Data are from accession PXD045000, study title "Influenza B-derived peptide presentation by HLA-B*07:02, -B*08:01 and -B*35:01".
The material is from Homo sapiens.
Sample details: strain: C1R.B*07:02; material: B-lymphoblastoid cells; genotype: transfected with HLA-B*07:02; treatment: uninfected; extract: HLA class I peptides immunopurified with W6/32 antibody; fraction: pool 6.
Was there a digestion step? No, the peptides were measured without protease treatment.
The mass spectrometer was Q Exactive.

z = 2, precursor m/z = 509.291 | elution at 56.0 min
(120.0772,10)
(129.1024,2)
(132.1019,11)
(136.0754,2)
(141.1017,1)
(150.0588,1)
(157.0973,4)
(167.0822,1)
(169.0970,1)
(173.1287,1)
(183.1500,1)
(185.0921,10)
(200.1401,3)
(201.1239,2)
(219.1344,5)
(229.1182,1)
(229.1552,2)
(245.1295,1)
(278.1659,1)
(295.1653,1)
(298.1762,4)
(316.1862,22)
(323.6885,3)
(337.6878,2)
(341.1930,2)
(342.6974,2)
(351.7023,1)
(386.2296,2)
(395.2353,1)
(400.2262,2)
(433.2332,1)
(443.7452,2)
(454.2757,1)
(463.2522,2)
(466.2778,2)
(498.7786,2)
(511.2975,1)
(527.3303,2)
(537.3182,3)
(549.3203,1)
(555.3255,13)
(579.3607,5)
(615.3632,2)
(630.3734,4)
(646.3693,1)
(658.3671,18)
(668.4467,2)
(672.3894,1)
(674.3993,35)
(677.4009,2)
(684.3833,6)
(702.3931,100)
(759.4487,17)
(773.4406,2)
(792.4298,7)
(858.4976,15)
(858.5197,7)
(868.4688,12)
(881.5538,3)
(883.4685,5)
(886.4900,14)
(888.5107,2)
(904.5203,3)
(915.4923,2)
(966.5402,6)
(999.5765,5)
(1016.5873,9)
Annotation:
132.1019,y1
219.1344,y2
316.1862,y3
463.2522,y4
185.0921,b2
341.1930,b3
454.2757,b4
555.3255,b5
278.1659,b5 2+
702.3931,b6
351.7023,b6 2+
400.2262,b7 2+
443.7452,b8 2+
201.1239,y2-H2O
298.1762,y3-H2O
167.0822,b2-H2O
537.3182,b5-H2O
684.3833,b6-H2O
342.6974,b6-H2O 2+
868.4688,b8-H2O
157.0973,a2
527.3303,a5
674.3993,a6
245.1295,int FP
615.3632,int PRITF
Candidates:
- SPRITFPSL (60%)
- SPRLTFPSL (40%)
I/L variants: identical fragment masses.
Neutral mass: 1016.567 Da